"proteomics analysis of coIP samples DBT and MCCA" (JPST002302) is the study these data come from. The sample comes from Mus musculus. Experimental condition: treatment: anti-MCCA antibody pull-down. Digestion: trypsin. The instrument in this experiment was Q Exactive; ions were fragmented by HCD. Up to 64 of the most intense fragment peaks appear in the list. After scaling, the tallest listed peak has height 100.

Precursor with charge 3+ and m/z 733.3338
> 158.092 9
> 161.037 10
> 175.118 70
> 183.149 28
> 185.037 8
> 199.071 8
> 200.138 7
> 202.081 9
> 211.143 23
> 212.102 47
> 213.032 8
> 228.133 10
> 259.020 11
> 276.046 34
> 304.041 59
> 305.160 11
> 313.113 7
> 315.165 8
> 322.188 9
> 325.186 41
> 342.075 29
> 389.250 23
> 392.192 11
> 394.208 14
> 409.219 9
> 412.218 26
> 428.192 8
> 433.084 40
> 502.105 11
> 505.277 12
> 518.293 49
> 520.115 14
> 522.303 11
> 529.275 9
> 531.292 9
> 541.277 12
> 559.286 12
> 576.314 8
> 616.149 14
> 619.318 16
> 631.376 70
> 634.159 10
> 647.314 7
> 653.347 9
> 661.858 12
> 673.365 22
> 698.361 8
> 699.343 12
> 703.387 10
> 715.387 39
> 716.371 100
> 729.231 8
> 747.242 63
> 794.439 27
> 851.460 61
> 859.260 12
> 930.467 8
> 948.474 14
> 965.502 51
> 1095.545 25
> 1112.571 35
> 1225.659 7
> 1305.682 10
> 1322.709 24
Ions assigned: none made
Assignment: none found